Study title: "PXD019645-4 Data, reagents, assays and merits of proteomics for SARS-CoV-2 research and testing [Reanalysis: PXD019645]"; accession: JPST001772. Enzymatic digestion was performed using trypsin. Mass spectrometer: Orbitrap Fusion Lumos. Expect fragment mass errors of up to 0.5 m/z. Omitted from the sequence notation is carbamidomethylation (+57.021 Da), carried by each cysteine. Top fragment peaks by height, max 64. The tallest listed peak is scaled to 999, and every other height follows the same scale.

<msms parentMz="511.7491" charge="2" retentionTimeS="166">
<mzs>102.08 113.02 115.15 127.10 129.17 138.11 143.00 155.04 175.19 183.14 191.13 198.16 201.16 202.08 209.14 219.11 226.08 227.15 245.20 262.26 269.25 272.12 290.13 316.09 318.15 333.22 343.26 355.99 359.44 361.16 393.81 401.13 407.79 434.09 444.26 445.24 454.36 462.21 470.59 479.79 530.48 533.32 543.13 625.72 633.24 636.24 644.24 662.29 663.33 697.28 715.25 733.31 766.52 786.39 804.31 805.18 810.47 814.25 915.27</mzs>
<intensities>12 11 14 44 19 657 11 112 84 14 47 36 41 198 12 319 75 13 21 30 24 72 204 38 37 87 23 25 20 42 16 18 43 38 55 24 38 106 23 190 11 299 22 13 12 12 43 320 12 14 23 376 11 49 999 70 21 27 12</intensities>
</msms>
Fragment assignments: 175.19: y1; 191.13: a2; 201.16: b2-H2O; 202.08: b2-NH3; 219.11: b2; 262.26: a3; 290.13: y2 or b3; 333.22: a4; 343.26: b4-H2O; 361.16: b4; 636.24: b7; 644.24: y6-H2O; 662.29: y6; 663.33: y6 isotope; 733.31: y7; 786.39: y8-H2O; 804.31: y8; 805.18: y8 isotope
Putative peptide: AFAASSTPDR
Reliability: confident, 99%
Next best: nothing close
Modifications: none; Theoretical neutral mass: 1021.4829 Da; Mass error: +0.8 ppm; Matched intensity: 56%; Backbone bonds with an ion: 5 of 9; Neutral mass: 1021.484 Da; Residues whose order the peaks leave open: A1-F2, S5-T7, P8-D9